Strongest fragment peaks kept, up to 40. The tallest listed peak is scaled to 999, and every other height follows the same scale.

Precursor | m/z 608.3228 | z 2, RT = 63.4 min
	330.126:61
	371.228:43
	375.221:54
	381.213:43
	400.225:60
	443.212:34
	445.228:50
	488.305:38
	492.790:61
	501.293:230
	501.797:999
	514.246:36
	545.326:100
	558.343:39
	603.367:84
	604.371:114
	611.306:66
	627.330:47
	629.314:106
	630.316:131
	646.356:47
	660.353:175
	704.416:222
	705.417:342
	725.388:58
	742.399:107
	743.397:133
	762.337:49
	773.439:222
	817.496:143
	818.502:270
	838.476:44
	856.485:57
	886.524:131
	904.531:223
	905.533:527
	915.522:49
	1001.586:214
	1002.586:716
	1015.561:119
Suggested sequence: AEELLDGILDK
Conf.: 0.90
Next best: n/a
Modifications: none
Molecular formula: C53H90N12O20
Calculated monoisotopic mass: 1214.6394 Da
Mass error: -6.9 ppm
Matched intensity: 15%
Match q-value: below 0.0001
Protein match: N-acetylneuraminate lyase (NPL, Q9BXD5)
Residues: 155-165
Protein's organism: Homo sapiens
Precursor neutral mass: 1214.631 Da
Fragment ions: 330.13 -> b3, 375.22 -> y3, 443.21 -> b4, 488.31 -> y4, 545.33 -> y5, 660.35 -> y6, 773.44 -> y7, 886.52 -> y8, 1015.56 -> y9

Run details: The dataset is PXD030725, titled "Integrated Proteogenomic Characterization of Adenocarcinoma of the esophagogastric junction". The origin of the sample is Homo sapiens. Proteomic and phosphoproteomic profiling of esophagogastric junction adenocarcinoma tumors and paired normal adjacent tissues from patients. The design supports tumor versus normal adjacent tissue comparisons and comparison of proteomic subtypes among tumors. The sample: material: esophagogastric junction tissue. The protease here was trypsin. Note that the instrument was autoflex.